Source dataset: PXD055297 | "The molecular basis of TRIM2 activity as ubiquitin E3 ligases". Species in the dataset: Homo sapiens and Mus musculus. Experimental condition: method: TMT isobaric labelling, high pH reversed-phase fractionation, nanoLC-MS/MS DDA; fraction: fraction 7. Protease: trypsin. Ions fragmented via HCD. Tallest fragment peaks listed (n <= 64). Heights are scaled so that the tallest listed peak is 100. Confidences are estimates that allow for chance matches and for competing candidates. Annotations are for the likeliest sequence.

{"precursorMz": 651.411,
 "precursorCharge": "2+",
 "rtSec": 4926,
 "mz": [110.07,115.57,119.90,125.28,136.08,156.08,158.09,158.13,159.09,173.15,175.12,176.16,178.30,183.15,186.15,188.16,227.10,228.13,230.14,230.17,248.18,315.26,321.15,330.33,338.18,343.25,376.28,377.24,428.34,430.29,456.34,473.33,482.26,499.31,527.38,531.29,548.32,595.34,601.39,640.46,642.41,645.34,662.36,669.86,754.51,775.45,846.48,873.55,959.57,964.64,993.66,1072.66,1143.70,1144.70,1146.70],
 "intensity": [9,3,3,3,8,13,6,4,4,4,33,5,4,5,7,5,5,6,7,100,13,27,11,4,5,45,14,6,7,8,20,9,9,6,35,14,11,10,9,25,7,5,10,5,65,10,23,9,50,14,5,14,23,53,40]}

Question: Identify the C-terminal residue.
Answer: The residue is arginine (R).

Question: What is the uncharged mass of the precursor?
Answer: 1300.807 Da [(m/z − 1.00728) × 2].

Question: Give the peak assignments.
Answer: 175.12 -> y1, 338.18 -> y2, 548.32 -> y4, 662.36 -> y5, 775.45 -> y6, 846.48 -> y7, 959.57 -> y8, 343.25 -> b1, 456.34 -> b2, 527.38 -> b3, 640.46 -> b4, 754.51 -> b5, 964.64 -> b7, 158.09 -> y1-NH3, 321.15 -> y2-NH3, 531.29 -> y4-NH3, 645.34 -> y5-NH3, 315.26 -> a1, 428.34 -> a2, 642.41 -> precursor-H2O(2+), 228.13 -> int. LN, 136.08 -> immonium Y, 230.17 -> intact tag

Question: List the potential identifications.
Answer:
1. [TMT6plex]-IIALNPLYR (confidence 99%)

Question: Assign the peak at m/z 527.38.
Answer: The m/z 527.38 peak is b3, meaning the first 3 residues (IIA), charge 1+.

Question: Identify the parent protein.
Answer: Lon protease homolog, mitochondrial (LONP1, P36776, Homo sapiens), residues 303 to 311; the same sequence is also encoded elsewhere (other genes: 1).

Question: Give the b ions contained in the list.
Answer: b1, b2, b3, b4, b5 and b7.